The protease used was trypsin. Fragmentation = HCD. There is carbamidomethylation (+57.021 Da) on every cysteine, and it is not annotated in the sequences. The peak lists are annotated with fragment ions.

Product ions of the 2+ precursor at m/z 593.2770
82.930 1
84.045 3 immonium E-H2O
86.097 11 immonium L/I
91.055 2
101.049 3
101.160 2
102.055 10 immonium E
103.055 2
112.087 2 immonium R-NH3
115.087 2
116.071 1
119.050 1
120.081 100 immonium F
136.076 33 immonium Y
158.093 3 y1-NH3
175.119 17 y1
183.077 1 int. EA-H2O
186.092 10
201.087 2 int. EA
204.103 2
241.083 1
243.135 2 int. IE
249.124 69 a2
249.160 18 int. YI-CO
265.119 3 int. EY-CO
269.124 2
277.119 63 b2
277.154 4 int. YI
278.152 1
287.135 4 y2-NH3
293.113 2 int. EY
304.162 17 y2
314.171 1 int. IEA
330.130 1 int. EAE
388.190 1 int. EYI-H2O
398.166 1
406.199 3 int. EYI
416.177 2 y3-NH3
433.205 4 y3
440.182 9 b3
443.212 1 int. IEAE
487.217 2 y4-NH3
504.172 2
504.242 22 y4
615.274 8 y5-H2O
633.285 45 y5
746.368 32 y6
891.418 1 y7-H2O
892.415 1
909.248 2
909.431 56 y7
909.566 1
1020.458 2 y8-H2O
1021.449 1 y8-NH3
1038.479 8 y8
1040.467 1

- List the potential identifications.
  FEYIEAEER (confidence 0.99)

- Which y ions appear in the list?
  y1, y2, y3, y4, y5, y6, y7 and y8.

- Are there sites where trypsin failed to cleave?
  Missed sites: 0.